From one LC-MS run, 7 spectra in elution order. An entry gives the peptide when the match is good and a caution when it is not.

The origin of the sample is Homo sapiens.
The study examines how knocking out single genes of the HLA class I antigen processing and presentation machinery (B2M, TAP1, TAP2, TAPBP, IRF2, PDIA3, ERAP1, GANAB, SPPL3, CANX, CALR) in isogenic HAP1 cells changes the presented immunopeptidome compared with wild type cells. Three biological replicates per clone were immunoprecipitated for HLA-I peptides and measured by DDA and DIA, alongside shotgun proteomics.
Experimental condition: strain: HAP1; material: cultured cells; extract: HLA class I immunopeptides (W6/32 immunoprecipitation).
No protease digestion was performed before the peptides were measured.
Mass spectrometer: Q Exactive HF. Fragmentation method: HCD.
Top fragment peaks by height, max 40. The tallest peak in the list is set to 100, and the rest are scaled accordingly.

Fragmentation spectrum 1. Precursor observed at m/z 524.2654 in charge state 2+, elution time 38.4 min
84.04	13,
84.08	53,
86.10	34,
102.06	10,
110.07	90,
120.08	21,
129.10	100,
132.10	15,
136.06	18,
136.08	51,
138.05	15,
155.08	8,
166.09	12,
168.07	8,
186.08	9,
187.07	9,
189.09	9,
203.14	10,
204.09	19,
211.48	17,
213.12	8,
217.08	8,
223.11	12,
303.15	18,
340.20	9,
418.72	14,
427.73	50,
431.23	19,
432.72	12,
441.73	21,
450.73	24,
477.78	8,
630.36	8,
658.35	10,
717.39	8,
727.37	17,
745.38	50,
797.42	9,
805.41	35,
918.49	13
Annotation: 110.07 -> H immonium; 745.38 -> b7; 86.10 -> L/I immonium; 441.73 -> b8^2; 120.08 -> F immonium; 431.23 -> y7^2; 303.15 -> y2; 727.37 -> b7-H2O; 84.04 -> E-H2O immonium; 166.09 -> y1; 432.72 -> b8-H2O^2; 102.06 -> E immonium; 658.35 -> b6; 187.07 -> b2; 717.39 -> a7; 630.36 -> a6
Sequence: GETRTISHF (0.98)
Calculated monoisotopic mass: 1046.5145 Da
Precursor mass error: +1.7 ppm
Backbone bonds with an ion: 4 of 8
Protein: Tyrosine-protein phosphatase non-receptor type 2 (PTPN2, P17706)

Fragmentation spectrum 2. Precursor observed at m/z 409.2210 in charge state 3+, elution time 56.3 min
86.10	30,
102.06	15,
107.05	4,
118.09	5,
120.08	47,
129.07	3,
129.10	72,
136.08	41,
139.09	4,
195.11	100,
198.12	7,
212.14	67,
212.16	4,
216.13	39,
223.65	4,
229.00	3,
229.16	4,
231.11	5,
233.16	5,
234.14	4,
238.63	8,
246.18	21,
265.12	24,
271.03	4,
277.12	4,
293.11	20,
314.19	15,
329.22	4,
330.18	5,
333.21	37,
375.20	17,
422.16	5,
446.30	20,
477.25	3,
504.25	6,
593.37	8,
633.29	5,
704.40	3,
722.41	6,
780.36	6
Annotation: 120.08 -> F immonium; 86.10 -> L/I immonium; 246.18 -> y2; 446.30 -> y4; 102.06 -> E immonium; 593.37 -> y5; 504.25 -> b4; 722.41 -> y6; 780.36 -> b6; 633.29 -> b5; 118.09 -> y1; 329.22 -> internal TVK; 229.16 -> y2-NH3; 223.65 -> y4^2; 704.40 -> y6-H2O
Sequence: M[Oxidation]LDKEFTVKV (0.45); or M[Oxidation]LDEKFTVKV (0.25)
These differ by one swap of neighbours.

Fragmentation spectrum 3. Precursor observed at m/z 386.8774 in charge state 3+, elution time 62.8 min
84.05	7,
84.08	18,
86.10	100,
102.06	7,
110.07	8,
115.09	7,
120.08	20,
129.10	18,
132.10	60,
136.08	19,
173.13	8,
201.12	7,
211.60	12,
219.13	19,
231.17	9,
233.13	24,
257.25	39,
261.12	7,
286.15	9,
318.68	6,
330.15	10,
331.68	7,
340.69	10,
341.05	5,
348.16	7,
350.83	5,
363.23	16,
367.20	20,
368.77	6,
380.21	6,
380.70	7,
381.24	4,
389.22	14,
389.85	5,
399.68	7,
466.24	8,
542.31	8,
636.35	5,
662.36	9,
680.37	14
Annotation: 86.10 -> L/I immonium; 132.10 -> y1; 233.13 -> internal PY-CO; 219.13 -> y2; 136.08 -> Y immonium; 84.08 -> K-NH3 immonium; 680.37 -> b6; 389.22 -> b7^2; 330.15 -> internal PYS-H2O; 340.69 -> b6^2; 662.36 -> b6-H2O; 110.07 -> H immonium; 466.24 -> b4; 201.12 -> y2-H2O; 84.05 -> E-H2O immonium; 102.06 -> E immonium; 261.12 -> internal PY; 380.70 -> b7-NH3^2; 331.68 -> b6-H2O^2; 348.16 -> internal PYS; 380.21 -> b7-H2O^2
Sequence: KEAHLTPYSL (0.99)
Calculated monoisotopic mass: 1157.6081 Da
Precursor mass error: +2.0 ppm
Backbone bonds with an ion: 5 of 9
Protein: Replication factor C subunit 1 (RFC1, P35251)

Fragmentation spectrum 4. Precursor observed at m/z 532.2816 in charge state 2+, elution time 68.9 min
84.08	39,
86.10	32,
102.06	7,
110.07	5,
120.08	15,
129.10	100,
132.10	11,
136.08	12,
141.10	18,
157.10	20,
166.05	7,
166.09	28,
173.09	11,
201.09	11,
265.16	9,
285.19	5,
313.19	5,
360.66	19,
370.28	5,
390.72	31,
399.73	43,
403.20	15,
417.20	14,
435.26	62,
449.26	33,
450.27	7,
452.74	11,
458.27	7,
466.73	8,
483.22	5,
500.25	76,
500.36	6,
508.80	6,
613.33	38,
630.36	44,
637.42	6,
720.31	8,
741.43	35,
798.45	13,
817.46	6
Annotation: 86.10 -> L/I immonium; 360.66 -> b6^2; 417.20 -> b7^2; 132.10 -> y1; 466.73 -> b8^2; 720.31 -> b6; 102.06 -> E immonium; 637.42 -> y5; 500.36 -> y4; 110.07 -> H immonium
Sequence: [Gln->pyro-Glu]-QEDAHRIVL (0.90)
Calculated monoisotopic mass: 1062.5458 Da
Precursor mass error: +2.7 ppm
Backbone bonds with an ion: 5 of 8
Protein: Patatin-like phospholipase domain-containing protein 6 (PNPLA6, Q8IY17)
Probable second peptide in the scan: REVDIKGVF (2+, m/z 531.80): 166.09 -> y1; 265.16 -> y2; 450.27 -> y4; 500.25 -> b4; 613.33 -> b5; 741.43 -> b6; 798.45 -> b7

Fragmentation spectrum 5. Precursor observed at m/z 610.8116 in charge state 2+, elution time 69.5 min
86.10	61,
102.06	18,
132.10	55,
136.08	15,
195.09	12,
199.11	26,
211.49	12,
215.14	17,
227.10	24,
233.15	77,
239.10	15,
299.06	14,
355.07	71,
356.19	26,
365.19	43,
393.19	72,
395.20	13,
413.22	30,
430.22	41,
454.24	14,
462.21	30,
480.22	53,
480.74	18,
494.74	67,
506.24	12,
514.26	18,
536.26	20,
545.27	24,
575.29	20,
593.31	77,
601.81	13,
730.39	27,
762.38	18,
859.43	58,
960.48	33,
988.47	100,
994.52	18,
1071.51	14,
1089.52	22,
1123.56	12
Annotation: 988.47 -> b8; 233.15 -> y2; 494.74 -> b8^2; 86.10 -> L/I immonium; 859.43 -> b7; 132.10 -> y1; 430.22 -> b7^2; 960.48 -> a8; 730.39 -> b6; 199.11 -> a2; 545.27 -> b9^2; 227.10 -> b2; 1089.52 -> b9; 536.26 -> b9-H2O^2; 102.06 -> E immonium; 994.52 -> y8; 215.14 -> y2-H2O; 136.08 -> Y immonium; 454.24 -> b4; 1071.51 -> b9-H2O; 601.81 -> p-H2O^2; 1123.56 -> y9
Sequence: PEARIYEETL (0.99)
Calculated monoisotopic mass: 1219.6085 Da
Precursor mass error: +0.1 ppm
Backbone bonds with an ion: 7 of 9

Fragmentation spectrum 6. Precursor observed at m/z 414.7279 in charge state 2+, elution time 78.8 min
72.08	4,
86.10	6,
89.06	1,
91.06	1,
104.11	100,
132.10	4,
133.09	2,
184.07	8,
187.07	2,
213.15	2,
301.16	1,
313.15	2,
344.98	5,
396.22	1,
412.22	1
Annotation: 86.10 -> L/I immonium; 132.10 -> y1; 72.08 -> V immonium; 187.07 -> b2
Sequence: GEVPGSAVL (0.90)
Calculated monoisotopic mass: 827.4389 Da
Precursor mass error: +2.9 ppm
Backbone bonds with an ion: 2 of 8

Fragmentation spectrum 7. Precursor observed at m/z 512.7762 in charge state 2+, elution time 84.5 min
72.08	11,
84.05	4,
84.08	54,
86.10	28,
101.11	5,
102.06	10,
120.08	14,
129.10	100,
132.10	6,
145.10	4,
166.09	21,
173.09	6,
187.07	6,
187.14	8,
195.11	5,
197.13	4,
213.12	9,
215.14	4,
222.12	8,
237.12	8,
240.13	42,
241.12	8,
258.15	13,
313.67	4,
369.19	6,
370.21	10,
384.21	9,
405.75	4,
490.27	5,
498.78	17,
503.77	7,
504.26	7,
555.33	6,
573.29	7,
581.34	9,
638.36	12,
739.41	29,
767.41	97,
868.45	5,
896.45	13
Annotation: 767.41 -> y6; 84.08 -> K-NH3 immonium; 240.13 -> b2-H2O; 120.08 -> F immonium; 896.45 -> y7; 258.15 -> b2; 638.36 -> y5; 102.06 -> y1-H2O; 384.21 -> y6^2; 241.12 -> b2-NH3; 504.26 -> p-NH3^2; 503.77 -> p-H2O^2; 101.11 -> a1; 84.05 -> E-H2O immonium
Sequence: KEESRKFT (0.80)